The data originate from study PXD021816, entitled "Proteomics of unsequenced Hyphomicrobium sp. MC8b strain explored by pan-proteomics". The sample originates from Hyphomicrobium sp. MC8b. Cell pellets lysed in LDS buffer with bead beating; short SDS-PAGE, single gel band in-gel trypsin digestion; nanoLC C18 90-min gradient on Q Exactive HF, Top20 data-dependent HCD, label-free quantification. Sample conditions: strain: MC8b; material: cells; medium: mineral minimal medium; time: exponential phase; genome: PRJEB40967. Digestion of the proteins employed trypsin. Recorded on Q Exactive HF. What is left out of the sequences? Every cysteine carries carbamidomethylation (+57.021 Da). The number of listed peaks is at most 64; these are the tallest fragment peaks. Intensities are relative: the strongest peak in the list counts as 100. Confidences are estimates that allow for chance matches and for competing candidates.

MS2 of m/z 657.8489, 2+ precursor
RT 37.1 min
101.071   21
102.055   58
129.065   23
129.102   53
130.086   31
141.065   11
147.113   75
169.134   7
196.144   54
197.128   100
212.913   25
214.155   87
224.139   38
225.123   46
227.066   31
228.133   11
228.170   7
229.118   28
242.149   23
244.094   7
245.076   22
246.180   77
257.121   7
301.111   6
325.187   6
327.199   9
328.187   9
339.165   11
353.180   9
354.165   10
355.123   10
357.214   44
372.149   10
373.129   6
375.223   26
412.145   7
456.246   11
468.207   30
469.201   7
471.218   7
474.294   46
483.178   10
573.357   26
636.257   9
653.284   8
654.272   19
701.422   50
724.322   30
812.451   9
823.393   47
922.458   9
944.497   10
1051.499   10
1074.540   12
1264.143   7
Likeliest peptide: QLEDQGAVVEVK, probability 99%
Elemental formula: C56H95N15O21; Error: +0.4 ppm; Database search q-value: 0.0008; Observed mass: 1313.683 Da; Residues whose order the peaks leave open: Q1-L2, D4-Q5, G6-A7
Fragment annotation:
101.071,a1
102.055,E immonium
129.065,int(GA)
129.102,y1-H2O
130.086,y1-NH3
147.113,y1
214.155,a2
224.139,b2-H2O
225.123,b2-NH3
227.066,int(ED-H2O)
228.133,int(GAV)
228.170,y2-H2O
229.118,int(VE)
242.149,b2
244.094,int(DQ)
245.076,int(ED)
246.180,y2
257.121,int(QGA)
301.111,int(DQG)
327.199,int(GAVV)
328.187,int(VVE)
353.180,b3-H2O
354.165,b3-NH3
357.214,y3-H2O
372.149,int(DQGA)
375.223,y3
468.207,b4-H2O
474.294,y4
573.357,y5
653.284,b6-H2O
654.272,b6-NH3
701.422,y7
724.322,b7-H2O
812.451,y8-NH3
823.393,b8-H2O
922.458,b9-H2O
944.497,y9
1051.499,b10-H2O